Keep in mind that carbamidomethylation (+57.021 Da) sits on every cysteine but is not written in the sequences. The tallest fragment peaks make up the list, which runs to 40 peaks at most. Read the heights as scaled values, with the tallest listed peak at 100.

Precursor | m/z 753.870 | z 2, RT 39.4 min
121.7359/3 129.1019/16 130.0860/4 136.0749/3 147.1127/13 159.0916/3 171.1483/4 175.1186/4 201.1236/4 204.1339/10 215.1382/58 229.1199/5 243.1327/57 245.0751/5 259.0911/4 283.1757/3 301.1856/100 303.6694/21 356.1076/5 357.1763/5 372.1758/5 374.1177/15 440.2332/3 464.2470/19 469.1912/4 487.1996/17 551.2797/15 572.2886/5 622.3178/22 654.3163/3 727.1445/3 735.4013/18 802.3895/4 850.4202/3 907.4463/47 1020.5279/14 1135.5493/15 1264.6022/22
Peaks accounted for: 147.11 y1 | 204.13 y2 | 301.19 y3 | 464.25 y4 | 551.28 y5 | 622.32 y6 | 735.40 y7 | 850.42 y8 | 907.45 y9 | 1020.53 y10 | 1135.55 y11 | 1264.60 y12 | 243.13 b2 | 372.18 b3 | 487.20 b4 | 129.10 y1-18 | 130.09 y1-17 | 283.18 y3-18 | 469.19 b4-18 | 215.14 a2 | 245.08 int. ED | 259.09 int. EE | 356.11 int. EED-18 | 357.18 int. GDIA | 374.12 int. EED | 136.07 immonium Y
Top candidate: IEEDLGDIASYPGK (confidence 99%)
Elemental formula: C66H103N15O25 | Monoisotopic mass: 1505.7250 Da | Bonds covered: 12 of 13 | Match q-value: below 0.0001 | Precursor neutral mass: 1505.725 Da | Order not fixed by the main ion series: I1-E2

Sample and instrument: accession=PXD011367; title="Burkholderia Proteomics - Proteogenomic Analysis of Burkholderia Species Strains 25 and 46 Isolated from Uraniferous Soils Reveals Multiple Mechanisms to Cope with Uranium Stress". The biological source of the sample is Burkholderia sp. H5.7(2011). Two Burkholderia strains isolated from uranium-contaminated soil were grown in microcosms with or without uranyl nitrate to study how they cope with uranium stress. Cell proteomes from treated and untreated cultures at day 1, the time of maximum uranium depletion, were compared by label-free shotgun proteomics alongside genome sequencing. Sample conditions: strain: SRS-46; genome: SAMN08567954; material: cells; treatment: untreated (no uranium); dose: 0 µM uranium; time: 1 day; medium: 4 M medium with 0.04% yeast extract. Protein digestion was performed with trypsin. These spectra were measured on Q Exactive.